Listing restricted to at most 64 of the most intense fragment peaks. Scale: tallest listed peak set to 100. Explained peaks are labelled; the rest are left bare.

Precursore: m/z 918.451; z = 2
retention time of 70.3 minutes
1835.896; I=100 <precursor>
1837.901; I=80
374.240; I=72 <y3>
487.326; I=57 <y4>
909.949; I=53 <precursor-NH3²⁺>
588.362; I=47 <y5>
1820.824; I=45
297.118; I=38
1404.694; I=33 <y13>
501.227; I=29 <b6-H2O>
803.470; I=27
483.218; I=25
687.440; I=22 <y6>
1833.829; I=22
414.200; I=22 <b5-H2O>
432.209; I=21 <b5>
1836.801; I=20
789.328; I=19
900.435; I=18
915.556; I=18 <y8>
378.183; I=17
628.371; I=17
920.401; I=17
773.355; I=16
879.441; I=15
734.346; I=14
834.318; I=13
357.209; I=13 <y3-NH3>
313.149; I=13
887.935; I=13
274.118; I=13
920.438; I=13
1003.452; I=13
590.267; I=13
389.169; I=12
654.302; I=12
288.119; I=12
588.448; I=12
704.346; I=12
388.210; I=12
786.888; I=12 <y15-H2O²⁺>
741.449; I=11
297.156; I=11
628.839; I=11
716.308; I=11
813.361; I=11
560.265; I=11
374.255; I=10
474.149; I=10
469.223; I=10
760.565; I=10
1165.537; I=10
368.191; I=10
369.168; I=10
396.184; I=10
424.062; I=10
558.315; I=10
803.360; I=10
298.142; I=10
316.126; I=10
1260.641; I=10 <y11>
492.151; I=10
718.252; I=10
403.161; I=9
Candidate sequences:
#1 ASSSVSGDDDLDVTIQVK 0.90
Mods: none
Monoisotopic mass: 1834.8796 Da
Intensity explained: 39%
Bond coverage: 7 of 17
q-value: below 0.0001
Protein match: SAM50-like protein SPAC17C9.06 (SPAC17C9.06, Q10478)
Neutral mass: 1834.887 Da
Order not fixed by the main ion series: A1-V5, S6-G7, L11-D12, Q16-K18

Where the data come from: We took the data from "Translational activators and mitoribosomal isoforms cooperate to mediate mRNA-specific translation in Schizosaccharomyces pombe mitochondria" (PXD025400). The sample derives from Schizosaccharomyces pombe 927. Experimental condition: material: mitochondria; extract: anti-cMyc immunoprecipitate. Protease for the digest: trypsin. Spectrometer: timsTOF Pro.